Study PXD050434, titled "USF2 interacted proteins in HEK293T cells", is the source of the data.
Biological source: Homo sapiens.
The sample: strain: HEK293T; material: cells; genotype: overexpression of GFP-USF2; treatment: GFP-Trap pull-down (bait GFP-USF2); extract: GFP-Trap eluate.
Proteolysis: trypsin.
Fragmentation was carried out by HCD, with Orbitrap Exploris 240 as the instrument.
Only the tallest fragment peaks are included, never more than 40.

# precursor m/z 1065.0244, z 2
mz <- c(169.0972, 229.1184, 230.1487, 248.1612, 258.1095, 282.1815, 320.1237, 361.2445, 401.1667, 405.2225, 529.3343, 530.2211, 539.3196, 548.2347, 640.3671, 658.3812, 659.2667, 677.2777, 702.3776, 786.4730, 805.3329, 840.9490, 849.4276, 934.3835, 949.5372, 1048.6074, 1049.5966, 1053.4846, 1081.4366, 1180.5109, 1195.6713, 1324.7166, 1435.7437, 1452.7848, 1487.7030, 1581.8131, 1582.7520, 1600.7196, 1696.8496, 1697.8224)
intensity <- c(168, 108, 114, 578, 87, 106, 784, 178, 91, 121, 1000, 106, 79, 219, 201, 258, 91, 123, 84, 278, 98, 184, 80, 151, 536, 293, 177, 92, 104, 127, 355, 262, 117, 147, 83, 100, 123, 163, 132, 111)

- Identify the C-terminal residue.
  Lysine (K).

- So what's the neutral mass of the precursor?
  2128.034 Da, i.e. (m/z − 1.00728) × 2.

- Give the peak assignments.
  y(2) (248.16), y(3) (361.24), y(5) (529.33), y(6) (658.38), y(7) (786.47), y(8) (949.54), y(9) (1048.61), y(10) (1195.67), y(11) (1324.72), y(12) (1452.78), y(13) (1581.81), y(14) (1696.85), b(3) (320.12), b(5) (548.23), b(6) (677.28), b(7) (805.33), b(8) (934.38), b(9) (1081.44), b(10) (1180.51), b(13) (1600.72), y(2)-H2O (230.15), y(6)-H2O (640.37), y(12)-NH3 (1435.74), b(5)-H2O (530.22), b(6)-H2O (659.27), internal PA (169.10), internal DL (229.12), internal EQ (258.11), internal PAI (282.18), internal GDLD (401.17)

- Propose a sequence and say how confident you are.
  FGDLDEQEFVYKEPAITK - secure

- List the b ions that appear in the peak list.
  b3, b5, b6, b7, b8, b9, b10 and b13.

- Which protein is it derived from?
  Dedicator of cytokinesis protein 7 (DOCK7, Q96N67), residues 1852 to 1869 (not unique: other genes encoding it, 1).

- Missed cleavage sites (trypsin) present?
  Missed sites: 1, after K12.

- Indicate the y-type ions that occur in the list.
  y2, y3, y5, y6, y7, y8, y9, y10, y11, y12, y13 and y14.